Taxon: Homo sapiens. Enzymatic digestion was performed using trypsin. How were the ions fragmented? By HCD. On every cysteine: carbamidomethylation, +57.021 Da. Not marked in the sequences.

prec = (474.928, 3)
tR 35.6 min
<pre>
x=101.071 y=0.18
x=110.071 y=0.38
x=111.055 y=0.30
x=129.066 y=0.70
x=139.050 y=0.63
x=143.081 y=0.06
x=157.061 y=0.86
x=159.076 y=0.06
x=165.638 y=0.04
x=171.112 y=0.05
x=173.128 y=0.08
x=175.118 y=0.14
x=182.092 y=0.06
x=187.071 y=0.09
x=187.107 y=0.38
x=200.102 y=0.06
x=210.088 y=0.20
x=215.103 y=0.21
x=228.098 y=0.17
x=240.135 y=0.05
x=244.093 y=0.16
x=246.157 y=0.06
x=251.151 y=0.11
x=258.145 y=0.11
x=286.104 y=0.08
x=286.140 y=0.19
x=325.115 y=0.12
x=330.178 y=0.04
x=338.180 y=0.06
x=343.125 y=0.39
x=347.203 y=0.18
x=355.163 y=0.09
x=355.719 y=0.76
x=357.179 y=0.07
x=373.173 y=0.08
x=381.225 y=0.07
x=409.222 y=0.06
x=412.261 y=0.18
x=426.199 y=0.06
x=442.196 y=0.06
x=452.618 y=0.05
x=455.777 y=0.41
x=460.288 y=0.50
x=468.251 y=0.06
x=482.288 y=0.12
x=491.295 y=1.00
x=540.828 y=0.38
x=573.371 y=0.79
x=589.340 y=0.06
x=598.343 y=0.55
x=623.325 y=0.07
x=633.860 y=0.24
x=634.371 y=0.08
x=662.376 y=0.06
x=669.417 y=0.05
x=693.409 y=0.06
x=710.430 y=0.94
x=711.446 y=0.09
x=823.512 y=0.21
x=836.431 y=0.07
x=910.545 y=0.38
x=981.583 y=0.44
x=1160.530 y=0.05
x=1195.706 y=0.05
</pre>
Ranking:
1. [+42.0106]-GGADVASIHLLTAR, 99%
Calculated monoisotopic mass: 1421.7627 Da
Organism: Homo sapiens
Residues the ladder does not order: none
Peak assignments:
immonium H: 110.071
a2: 129.066
b2-18: 139.050
b2: 157.061
AS internal: 159.076
VA internal: 171.112
y1: 175.118
AD internal: 187.071
DV-28 internal: 187.107
a3: 200.102
b3-18: 210.088
DV internal: 215.103
b3: 228.098
VAS-18 internal: 240.135
GAD internal: 244.093
y2: 246.157
IH internal: 251.151
VAS internal: 258.145
ADV internal: 286.140
b4-18: 325.115
y3-17: 330.178
SIH internal: 338.180
b4: 343.125
y3: 347.203
y6(2+): 355.719
ADVA internal: 357.179
DVAS internal: 373.173
ASIH internal: 409.222
y7(2+): 412.261
b5: 442.196
y8(2+): 455.777
y4: 460.288
y9-18(2+): 482.288
y9(2+): 491.295
y10(2+): 540.828
y5: 573.371
y11-18(2+): 589.340
y11(2+): 598.343
y12(2+): 633.860
y13(2+): 662.376
y6-17: 693.409
y6: 710.430
y7: 823.512
y8: 910.545
y9: 981.583